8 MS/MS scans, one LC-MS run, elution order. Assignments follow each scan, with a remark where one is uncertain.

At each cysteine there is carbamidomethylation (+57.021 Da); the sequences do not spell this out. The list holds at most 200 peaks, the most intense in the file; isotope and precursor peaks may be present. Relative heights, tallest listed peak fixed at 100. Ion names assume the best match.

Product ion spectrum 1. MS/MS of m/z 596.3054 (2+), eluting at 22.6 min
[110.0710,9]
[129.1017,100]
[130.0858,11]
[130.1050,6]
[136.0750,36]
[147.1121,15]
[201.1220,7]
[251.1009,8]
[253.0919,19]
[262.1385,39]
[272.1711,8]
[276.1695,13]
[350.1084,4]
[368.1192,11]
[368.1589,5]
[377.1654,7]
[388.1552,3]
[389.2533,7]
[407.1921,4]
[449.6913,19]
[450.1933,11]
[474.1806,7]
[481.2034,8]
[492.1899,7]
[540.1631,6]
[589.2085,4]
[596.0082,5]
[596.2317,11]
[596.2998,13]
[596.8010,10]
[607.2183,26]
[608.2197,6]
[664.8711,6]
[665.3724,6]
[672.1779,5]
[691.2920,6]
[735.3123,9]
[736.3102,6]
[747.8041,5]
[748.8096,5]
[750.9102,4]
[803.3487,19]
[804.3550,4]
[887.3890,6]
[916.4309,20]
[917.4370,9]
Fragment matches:
- 272.1711: y2
- 803.3487: y7
- 916.4309: y8
- 276.1695: b2
- 389.2533: b3
- 596.2998: precursor^2+
- 596.8010: precursor^2+ iso1
- 804.3550: y7 iso1
- 917.4370: y8 iso1
Proposed sequence: FKLSDAEEPR
Conf.: good, 90%

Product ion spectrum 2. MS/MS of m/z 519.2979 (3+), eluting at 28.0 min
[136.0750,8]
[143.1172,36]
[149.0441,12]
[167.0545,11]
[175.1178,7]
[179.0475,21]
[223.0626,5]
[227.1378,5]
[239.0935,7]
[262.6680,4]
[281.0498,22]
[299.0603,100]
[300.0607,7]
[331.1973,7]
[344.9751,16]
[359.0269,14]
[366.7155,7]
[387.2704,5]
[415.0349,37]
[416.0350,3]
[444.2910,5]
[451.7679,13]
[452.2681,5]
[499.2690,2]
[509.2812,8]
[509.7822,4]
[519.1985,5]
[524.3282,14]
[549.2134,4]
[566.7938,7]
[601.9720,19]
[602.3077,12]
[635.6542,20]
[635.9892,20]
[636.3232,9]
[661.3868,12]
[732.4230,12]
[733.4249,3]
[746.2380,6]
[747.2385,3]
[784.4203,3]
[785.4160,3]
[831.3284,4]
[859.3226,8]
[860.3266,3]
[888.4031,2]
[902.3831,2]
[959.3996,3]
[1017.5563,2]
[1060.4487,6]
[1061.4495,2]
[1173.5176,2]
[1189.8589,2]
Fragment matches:
- 175.1178: y1
- 387.2704: y3
- 444.2910: y4
- 784.4203: b8
Proposed sequence: IKEEVGAGINTGIVR
Conf.: good, 90%

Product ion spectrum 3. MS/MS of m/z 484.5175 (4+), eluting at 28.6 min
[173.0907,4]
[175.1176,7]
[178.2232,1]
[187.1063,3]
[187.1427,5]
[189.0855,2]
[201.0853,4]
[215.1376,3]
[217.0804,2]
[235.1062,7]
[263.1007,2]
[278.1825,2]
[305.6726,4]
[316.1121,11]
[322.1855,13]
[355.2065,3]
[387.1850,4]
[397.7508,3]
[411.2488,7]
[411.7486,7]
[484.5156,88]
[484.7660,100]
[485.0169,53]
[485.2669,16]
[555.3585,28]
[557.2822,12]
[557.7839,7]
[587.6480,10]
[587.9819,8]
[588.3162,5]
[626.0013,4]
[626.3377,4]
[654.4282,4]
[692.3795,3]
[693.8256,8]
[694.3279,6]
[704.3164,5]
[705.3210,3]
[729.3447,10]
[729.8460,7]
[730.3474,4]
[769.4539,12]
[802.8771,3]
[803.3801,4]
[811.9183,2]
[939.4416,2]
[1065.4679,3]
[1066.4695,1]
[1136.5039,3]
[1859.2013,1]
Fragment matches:
- 175.1176: y1
- 704.3164: y5
- 557.2822: y9^2+
- 811.9183: y14^2+
- 305.6726: b5^2+
- 355.2065: b6^2+
- 411.7486: b7^2+
- 411.2488: b11^3+
- 587.6480: b15^3+
- 692.3795: b6-NH3
- 484.5156: precursor^4+
- 484.7660: precursor^4+ iso1
- 485.0169: precursor^4+ iso2
- 485.2669: precursor^4+ iso3
- 557.7839: y9^2+ iso1
- 587.9819: b15^3+ iso1
- 588.3162: b15^3+ iso2
- 705.3210: y5 iso1
Proposed sequence: RRPAEVIPVGRPWMDR
Conf.: good, 90%

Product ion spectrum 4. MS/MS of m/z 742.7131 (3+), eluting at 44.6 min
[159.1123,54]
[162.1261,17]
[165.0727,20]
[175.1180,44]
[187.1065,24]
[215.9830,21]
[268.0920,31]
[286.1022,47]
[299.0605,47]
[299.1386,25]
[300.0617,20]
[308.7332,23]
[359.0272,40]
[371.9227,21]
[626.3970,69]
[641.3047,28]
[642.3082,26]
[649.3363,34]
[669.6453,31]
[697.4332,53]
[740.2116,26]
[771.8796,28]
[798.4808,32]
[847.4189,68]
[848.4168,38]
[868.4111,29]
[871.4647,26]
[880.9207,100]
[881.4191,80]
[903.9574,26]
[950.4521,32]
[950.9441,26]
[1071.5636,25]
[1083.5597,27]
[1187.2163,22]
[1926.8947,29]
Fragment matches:
- 175.1180: y1
- 626.3970: y6
- 697.4332: y7
- 798.4808: y8
- 641.3047: b7
Proposed sequence: ACAPAGITVQDAGSETAGPIALR
Conf.: good, 90%

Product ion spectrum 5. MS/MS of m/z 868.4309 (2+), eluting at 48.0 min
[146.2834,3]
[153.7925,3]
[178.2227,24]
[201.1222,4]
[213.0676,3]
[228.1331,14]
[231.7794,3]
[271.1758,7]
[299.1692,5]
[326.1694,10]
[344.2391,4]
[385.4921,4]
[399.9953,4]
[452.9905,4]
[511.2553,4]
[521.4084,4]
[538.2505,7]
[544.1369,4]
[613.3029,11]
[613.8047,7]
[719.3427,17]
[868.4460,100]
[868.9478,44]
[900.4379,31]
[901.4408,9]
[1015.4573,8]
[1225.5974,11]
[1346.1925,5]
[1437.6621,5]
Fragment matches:
- 900.4379: y8
- 1015.4573: y9
- 1225.5974: y11
- 613.3029: y11^2+
- 719.3427: y13^2+
- 228.1331: b3
- 299.1692: b4
- 271.1758: y2-NH3
- 326.1694: internal DPL
- 538.2505: internal PDPLD
- 613.8047: y11^2+ iso1
- 901.4408: y8 iso1
Proposed sequence: VAGAPDPLDPDDDAVLR
Conf.: good, 90%

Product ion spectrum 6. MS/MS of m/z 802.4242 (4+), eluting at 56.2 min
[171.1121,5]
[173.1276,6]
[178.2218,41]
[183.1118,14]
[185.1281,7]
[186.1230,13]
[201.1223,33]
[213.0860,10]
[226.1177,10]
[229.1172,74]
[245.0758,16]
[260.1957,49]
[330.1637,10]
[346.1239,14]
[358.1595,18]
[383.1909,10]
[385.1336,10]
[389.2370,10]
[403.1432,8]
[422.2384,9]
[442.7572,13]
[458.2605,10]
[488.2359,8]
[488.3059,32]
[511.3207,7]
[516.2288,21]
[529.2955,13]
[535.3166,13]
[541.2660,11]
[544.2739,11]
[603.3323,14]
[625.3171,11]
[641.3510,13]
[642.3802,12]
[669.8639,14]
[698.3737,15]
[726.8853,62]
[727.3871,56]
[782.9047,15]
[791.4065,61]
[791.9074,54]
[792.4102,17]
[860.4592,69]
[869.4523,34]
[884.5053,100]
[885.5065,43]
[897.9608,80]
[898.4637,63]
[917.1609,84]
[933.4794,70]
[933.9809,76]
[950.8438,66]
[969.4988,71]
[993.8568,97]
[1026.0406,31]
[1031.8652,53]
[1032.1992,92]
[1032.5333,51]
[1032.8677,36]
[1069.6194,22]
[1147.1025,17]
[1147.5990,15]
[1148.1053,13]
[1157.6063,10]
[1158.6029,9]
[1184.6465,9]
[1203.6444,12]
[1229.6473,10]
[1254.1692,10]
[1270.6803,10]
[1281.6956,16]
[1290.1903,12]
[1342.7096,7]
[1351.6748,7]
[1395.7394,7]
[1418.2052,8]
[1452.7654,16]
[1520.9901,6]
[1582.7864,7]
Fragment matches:
- 260.1957: y2
- 389.2370: y3
- 488.3059: y4
- 603.3323: y5
- 884.5053: y8
- 442.7572: y8^2+
- 1069.6194: y10
- 535.3166: y10^2+
- 1184.6465: y11
- 1281.6956: y12
- 641.3510: y12^2+
- 669.8639: y13^2+
- 1395.7394: y14
- 698.3737: y14^2+
- 1452.7654: y15
- 726.8853: y15^2+
- 791.4065: y16^2+
- 869.4523: y18^2+
- 897.9608: y19^2+
- 933.4794: y20^2+
- 1147.1025: y24^2+
- 1203.6444: y25^2+
- 1254.1692: y26^2+
- 1031.8652: y32^3+
- 229.1172: b2
- 358.1595: b3
- 516.2288: b5
- 1157.6063: b11
- 1270.6803: b12
- 1351.6748: b29-NH3^2+
- 201.1223: a2
- 330.1637: a3
- 488.2359: a5
- 171.1121: internal GL
- 185.1281: internal LA
- 186.1230: internal GK
- 213.0860: internal PD
- 245.0758: internal DE
- 346.1239: internal DET
- 403.1432: internal DETG
- 458.2605: internal TLDK
- 625.3171: internal PALDVE
- 727.3871: y15^2+ iso1
- 791.9074: y16^2+ iso1
- 792.4102: y16^2+ iso2
- 885.5065: y8 iso1
- 898.4637: y19^2+ iso1
- 933.9809: y20^2+ iso1
- 1032.1992: y32^3+ iso1
- 1032.5333: y32^3+ iso2
- 1032.8677: y32^3+ iso3
- 1147.5990: y24^2+ iso1
- 1148.1053: y24^2+ iso2
- 1158.6029: b11 iso1
Proposed sequence: IDETGLATLDKIAAGGVEGGGPDGKPALDVELK
Conf.: firm, 99%

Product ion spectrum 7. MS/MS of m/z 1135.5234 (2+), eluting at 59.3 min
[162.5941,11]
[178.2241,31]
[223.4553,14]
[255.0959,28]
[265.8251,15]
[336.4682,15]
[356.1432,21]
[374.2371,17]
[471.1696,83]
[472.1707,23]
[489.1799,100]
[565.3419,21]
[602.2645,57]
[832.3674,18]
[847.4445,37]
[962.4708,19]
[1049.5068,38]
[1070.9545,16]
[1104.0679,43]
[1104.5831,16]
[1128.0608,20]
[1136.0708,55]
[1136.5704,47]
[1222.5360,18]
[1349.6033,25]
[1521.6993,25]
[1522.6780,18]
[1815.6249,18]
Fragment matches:
- 374.2371: y4
- 847.4445: y9
- 962.4708: y10
- 1049.5068: y11
- 1349.6033: y14
- 1521.6993: y16
- 489.1799: b4
- 602.2645: b5
- 255.0959: b2-H2O
- 356.1432: b3-H2O
- 471.1696: b4-H2O
- 832.3674: b7-H2O
- 472.1707: b4-H2O iso1
Proposed sequence: (+42.01)-TETDLFTADNASDTGDLSGAVK
Conf.: good, 90%

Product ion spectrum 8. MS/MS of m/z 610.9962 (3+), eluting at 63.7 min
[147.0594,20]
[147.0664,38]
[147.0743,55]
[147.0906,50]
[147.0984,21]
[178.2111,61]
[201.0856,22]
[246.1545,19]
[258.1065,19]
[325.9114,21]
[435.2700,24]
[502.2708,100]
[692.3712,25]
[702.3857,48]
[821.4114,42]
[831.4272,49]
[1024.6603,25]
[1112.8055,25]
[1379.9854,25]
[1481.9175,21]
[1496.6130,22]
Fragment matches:
- 246.1545: y2
- 502.2708: y5
- 702.3857: y7
- 831.4272: y8
Proposed sequence: ISNALVAM(+15.99)AIESLGAQAR
Conf.: tentative, 60%

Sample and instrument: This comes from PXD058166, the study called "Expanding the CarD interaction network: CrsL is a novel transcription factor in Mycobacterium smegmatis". The sample was obtained from Mycolicibacterium smegmatis. Recorded for this sample: material: cells; genotype: ApeB-FLAG; treatment: anhydrotetracycline induction; dose: 10 ng/mL anhydrotetracycline; time: stationary phase (24 h); medium: Middlebrook 7H9 with 0.2% glycerol and 0.05% Tween 80; extract: anti-FLAG immunoprecipitation eluate. The enzyme used for digestion was trypsin. Setup: Orbitrap Fusion Lumos, HCD.